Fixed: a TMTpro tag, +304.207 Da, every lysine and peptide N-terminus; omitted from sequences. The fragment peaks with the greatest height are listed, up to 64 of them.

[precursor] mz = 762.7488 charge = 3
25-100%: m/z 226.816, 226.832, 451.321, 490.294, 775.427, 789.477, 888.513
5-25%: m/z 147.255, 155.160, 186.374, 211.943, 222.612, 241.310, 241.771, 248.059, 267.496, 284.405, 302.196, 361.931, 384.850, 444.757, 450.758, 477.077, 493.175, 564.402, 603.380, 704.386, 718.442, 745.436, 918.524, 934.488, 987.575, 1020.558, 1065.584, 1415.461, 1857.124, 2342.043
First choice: NAIGDIVSM[Oxidation]FEAN[Ammonia-loss]GLK
How sure: 75%
Not ruled out: something unlisted - 25%
Marked peaks: 450.758: y6-H2O(2+) | 451.321: y1 | 490.294: b2 | 564.402: y2 | 603.380: b3 | 718.442: y4 | 775.427: b5 | 789.477: y5 | 888.513: b6 | 918.524: y6 | 934.488: y15(2+) | 987.575: b7 | 1065.584: y7

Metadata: Protease: trypsin. Measurements were performed with Orbitrap Fusion Lumos as the instrument.